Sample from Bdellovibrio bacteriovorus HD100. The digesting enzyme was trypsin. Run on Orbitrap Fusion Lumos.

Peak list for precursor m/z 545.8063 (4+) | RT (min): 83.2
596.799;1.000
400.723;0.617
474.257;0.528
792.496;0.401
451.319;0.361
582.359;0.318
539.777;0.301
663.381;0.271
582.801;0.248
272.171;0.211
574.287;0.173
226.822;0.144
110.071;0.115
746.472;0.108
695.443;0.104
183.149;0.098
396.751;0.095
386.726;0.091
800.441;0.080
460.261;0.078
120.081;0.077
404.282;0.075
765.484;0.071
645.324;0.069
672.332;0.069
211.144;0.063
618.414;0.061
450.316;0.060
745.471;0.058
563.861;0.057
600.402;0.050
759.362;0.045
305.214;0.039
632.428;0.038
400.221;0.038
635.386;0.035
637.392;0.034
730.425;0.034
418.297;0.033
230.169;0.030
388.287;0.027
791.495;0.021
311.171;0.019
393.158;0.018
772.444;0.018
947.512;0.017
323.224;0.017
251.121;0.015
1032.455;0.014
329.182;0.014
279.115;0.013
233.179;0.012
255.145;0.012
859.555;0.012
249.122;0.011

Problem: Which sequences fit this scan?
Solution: (+304.21)-VAGMHFMNPVPLMK(+304.21)
Confidence: 0.99

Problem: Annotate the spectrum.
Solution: {"y1": 451.319, "y2": 582.359, "y3": 695.443, "y4": 792.496, "y4(2+)": 396.751, "b1": 404.282, "b4": 663.381, "b5": 800.441, "b5(2+)": 400.723, "b6": 947.512, "b6(2+)": 474.257, "b7(2+)": 539.777, "b8(2+)": 596.799, "b9(2+)": 645.324, "a4": 635.386, "a5": 772.444, "internal PL-CO": 183.149, "internal PL": 211.144, "internal FM-CO": 251.121, "internal FM": 279.115, "internal NPV": 311.171, "internal FMN": 393.158, "Imm-H": 110.071, "Imm-F": 120.081, "intact tag": 305.214}

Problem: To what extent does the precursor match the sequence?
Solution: Theoretical m/z = 545.8064, thus error = -0.2 ppm.

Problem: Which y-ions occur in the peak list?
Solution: y1, y2, y3 and y4.

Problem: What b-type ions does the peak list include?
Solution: b1, b4, b5, b6, b7, b8 and b9.

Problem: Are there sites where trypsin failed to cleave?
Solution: No, none.